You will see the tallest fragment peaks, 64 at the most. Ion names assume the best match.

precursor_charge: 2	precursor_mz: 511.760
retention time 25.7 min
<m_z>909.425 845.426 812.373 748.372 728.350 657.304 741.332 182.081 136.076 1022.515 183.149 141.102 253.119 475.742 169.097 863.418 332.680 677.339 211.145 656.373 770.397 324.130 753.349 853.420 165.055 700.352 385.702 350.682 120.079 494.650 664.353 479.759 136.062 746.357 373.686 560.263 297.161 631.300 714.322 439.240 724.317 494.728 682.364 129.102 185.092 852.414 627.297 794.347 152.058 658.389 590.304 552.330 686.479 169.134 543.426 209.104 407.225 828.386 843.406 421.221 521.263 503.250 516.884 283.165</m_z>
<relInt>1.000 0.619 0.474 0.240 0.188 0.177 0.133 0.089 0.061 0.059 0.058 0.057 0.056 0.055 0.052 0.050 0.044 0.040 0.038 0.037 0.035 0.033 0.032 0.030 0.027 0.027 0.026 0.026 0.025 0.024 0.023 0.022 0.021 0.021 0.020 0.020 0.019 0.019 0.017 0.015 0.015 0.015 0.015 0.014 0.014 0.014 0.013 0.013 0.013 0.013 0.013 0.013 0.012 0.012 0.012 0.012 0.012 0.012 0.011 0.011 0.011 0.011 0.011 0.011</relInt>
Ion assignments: 182.081 [y(1) +Y] | 253.119 [y(2) +A] | 627.297 [y(5) +RAM(+15.99)] | 741.332 [y(6) +N] | 812.373 [y(7) +A] | 909.425 [y(8) +P] | 211.145 [b(2) +LP] | 552.330 [b(5) +ANR] | 770.397 [b(7) +AM(+15.99)] | 385.702 [b(7) 2+] | 421.221 [b(8) 2+ +A] | 677.339 [y(6)-CH4SO] | 724.317 [y(6)-NH3] | 748.372 [y(7)-CH4SO] | 845.426 [y(8)-CH4SO] | 183.149 [a(2)] | 479.759 [prec-CH4SO 2+] | 503.250 [prec-NH3 2+] | 1022.515 [prec] | 141.102 [internal PA-CO] | 169.097 [internal PA] | 439.240 [internal PANR] | 136.076 [Y immonium]
Peptide call: LPANRAM(+15.99)AY, secure, 99%
Theoretical neutral mass: 1021.5015 Da
Matched intensity: 73%
Bond coverage: 7 of 8
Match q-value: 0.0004
Neutral mass: 1021.505 Da

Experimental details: Sample species: Homo sapiens. Prep note: protease digestion skipped. MS used: Q Exactive.